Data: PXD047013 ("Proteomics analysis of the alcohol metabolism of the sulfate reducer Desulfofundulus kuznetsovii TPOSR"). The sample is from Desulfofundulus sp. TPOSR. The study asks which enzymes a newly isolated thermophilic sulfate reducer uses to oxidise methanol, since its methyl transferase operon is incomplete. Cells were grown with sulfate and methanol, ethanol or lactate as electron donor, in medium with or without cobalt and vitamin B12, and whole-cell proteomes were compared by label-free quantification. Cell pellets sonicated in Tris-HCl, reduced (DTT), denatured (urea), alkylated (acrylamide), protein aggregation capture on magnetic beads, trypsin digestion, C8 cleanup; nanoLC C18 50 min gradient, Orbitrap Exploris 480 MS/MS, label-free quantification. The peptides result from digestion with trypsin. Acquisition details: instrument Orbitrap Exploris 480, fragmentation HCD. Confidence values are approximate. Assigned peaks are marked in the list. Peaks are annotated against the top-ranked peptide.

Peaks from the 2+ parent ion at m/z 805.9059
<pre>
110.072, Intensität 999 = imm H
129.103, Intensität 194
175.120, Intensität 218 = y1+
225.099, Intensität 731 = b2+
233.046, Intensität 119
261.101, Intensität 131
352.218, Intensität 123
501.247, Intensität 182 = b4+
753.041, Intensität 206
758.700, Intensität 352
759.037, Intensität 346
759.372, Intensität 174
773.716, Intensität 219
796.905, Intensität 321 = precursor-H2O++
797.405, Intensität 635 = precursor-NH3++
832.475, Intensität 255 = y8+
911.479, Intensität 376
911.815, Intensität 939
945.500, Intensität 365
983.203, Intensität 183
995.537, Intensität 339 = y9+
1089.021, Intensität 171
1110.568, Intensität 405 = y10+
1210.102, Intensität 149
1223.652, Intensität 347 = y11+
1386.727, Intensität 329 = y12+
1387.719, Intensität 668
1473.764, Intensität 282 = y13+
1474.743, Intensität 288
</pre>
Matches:
* HSYLDYAMSVIVGR - very high, 99%
PTMs: none
Monoisotopic mass: 1609.7923 Da
Precursor mass error: +3.1 ppm
Intensity explained: 50%
Backbone bonds with an ion: 7 of 13
Observed mass: 1609.797 Da